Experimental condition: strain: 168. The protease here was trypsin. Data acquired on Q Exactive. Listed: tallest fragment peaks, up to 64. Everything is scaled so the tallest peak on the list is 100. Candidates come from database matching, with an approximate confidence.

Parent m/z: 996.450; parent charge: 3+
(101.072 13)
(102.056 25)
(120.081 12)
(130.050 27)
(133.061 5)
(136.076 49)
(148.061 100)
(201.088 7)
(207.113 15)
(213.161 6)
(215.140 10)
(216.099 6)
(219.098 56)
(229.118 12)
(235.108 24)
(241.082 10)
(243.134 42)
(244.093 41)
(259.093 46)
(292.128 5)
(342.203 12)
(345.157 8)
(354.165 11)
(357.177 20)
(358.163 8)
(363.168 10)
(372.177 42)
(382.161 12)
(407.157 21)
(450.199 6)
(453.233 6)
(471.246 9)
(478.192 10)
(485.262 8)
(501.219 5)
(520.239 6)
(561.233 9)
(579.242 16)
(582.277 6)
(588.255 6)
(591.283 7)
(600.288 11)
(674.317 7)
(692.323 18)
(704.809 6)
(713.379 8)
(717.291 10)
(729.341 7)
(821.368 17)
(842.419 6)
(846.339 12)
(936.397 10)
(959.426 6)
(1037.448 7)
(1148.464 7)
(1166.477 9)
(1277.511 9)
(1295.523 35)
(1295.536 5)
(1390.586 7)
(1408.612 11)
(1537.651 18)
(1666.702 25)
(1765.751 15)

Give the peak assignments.
148.061 y1
219.098 y2
382.161 y3
235.108 b2
363.168 b3
450.199 b4
579.242 b5
692.323 b6
821.368 b7
936.397 b8
1037.448 b9
1166.477 b10
1295.523 b11
1408.612 b12
1537.651 b13
1666.702 b14
130.050 y1-18
201.088 y2-18
345.157 b3-18
561.233 b5-18
674.317 b6-18
1277.511 b11-18
207.113 a2
213.161 internal-VL
215.140 internal-EL-28
216.099 internal-SQ
229.118 internal-EV
241.082 internal-EE-18
243.134 internal-EL
244.093 internal-DQ
259.093 internal-EE
292.128 internal-QY
342.203 internal-EVL
354.165 internal-ELE-18
357.177 internal-LDQ
358.163 internal-LED
372.177 internal-ELE
407.157 internal-DQY
471.246 internal-LEEV
478.192 internal-DQYA
485.262 internal-LEEI
501.219 internal-EELE
520.239 internal-LDQY
101.072 Imm-Q
102.056 Imm-E
120.081 Imm-F
136.076 Imm-Y

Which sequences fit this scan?
  FSQSELEDTEELEEVLEEILDQYAE [99%]

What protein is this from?
Sporulation-control protein spo0M (spo0M, P71088), residues 234 to 258.

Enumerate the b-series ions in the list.
b2, b3, b4, b5, b6, b7, b8, b9, b10, b11, b12, b13 and b14.

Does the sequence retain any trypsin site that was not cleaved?
No missed cleavages.

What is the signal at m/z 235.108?
The ion at m/z 235.108 is b2, corresponding to the first 2 residues (FS), charge 1+.